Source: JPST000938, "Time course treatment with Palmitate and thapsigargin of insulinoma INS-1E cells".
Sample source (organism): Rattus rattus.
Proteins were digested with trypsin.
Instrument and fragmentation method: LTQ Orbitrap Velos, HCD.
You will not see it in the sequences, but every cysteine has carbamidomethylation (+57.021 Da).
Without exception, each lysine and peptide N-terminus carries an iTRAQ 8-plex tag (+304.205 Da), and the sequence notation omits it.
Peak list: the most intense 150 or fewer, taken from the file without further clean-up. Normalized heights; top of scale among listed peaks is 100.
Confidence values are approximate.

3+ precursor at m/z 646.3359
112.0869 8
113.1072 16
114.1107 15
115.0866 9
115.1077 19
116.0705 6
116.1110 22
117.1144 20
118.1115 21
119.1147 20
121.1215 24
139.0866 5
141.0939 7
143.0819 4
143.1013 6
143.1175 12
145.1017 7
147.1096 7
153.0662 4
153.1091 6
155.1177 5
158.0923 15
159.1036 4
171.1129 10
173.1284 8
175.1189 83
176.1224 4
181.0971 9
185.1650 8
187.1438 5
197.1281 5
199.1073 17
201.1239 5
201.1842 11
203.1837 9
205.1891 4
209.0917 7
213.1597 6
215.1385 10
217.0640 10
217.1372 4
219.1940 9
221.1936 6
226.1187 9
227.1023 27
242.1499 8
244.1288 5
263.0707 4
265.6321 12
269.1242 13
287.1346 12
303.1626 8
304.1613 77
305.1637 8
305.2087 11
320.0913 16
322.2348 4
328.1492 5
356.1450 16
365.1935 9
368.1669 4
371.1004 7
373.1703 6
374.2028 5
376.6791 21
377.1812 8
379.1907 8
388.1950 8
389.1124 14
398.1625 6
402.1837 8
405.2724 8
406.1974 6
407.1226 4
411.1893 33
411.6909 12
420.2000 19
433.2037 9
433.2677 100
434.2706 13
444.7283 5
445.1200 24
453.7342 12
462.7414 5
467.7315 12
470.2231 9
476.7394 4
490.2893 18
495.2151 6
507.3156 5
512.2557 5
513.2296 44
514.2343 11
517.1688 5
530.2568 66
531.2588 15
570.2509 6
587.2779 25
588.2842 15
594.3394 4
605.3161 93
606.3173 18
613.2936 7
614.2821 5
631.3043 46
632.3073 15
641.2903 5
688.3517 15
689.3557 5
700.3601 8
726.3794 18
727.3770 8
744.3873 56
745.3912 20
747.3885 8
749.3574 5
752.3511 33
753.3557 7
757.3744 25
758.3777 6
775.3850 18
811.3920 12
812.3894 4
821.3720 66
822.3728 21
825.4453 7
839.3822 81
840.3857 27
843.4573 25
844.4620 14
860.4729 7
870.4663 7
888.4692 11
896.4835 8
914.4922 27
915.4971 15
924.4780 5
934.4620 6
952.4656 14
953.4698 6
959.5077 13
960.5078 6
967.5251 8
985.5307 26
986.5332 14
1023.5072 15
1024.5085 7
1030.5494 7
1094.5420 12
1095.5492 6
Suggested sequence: QGDM(ox)SLAAVLTPEER
Confidence in the match: almost certain, 99%
Modifications: oxidation on M4 | Formula: C74[13C]7H137N22[15N]O29S | Calculated monoisotopic mass: 1935.9878 Da | Mass error: -1.0 ppm | Share of listed intensity explained: 76% | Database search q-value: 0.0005 | Source protein: RCG25289 (Epm2aip1, A6I3J2) | Position in protein: 83-97 | Order not shown by the fragments: none
Identified fragments: 175.12 (y1 +R), 304.16 (y2 +E), 433.20 (y3 +E), 530.26 (y4 +P), 265.63 (y4 2+), 631.30 (y5 +T), 744.39 (y6 +L), 843.46 (y7 +V), 914.49 (y8 +A), 985.53 (y9 +A), 433.27 (b1 +Q), 490.29 (b2 +G), 605.32 (b3 +D), 752.35 (b4 +M(ox)), 839.38 (b5 +S), 952.47 (b6 +L), 1023.51 (b7 +A), 1094.54 (b8 +A), 158.09 (y1-NH3), 287.13 (y2-NH3), 513.23 (y4-NH3), 613.29 (y5-H2O), 614.28 (y5-NH3), 726.38 (y6-H2O), 825.45 (y7-H2O), 896.48 (y8-H2O), 967.53 (y9-H2O), 688.35 (b4-CH4SO), 775.39 (b5-CH4SO), 821.37 (b5-H2O), 888.47 (b6-CH4SO), 934.46 (b6-H2O), 959.51 (b7-CH4SO), 1030.55 (b8-CH4SO), 405.27 (a1), 811.39 (a5), 924.48 (a6), 115.09 (internal-AA-CO), 143.08 (internal-AA), 143.12 (internal-AV-CO), 171.11 (internal-AV), 173.13 (internal-SL-CO), 181.10 (internal-TP-H2O), 185.17 (internal-VL-CO), 187.14 (internal-LT-CO), 197.13 (internal-LT-H2O), 199.11 (internal-TP), 201.12 (internal-SL), 209.09 (internal-PE-H2O), 213.16 (internal-VL), 215.14 (internal-LT), 227.10 (internal-PE), 242.15 (internal-AAV), 263.07 (internal-DM(ox)), 320.09 (internal-GDM(ox)), 328.15 (internal-TPE), 356.15 (internal-PEE), 407.12 (internal-GDM(ox)S), 112.09 (imm. R-NH3), 305.21 (cleaved tag), 113.11 (reporter ion), 114.11 (reporter ion), 115.11 (reporter ion), 116.11 (reporter ion), 117.11 (reporter ion), 118.11 (reporter ion), 119.11 (reporter ion), 121.12 (reporter ion), 176.12 (y1 isotope), 305.16 (y2 isotope), 434.27 (b1 isotope), 514.23 (y4-NH3 isotope), 531.26 (y4 isotope), 606.32 (b3 isotope), 632.31 (y5 isotope), 689.36 (b4-CH4SO isotope), 727.38 (y6-H2O isotope), 745.39 (y6 isotope), 753.36 (b4 isotope), 812.39 (a5 isotope), 822.37 (b5-H2O isotope), 840.39 (b5 isotope), 844.46 (y7 isotope), 915.50 (y8 isotope), 953.47 (b6 isotope), 960.51 (b7-CH4SO isotope), 986.53 (y9 isotope), 1024.51 (b7 isotope), 1095.55 (b8 isotope)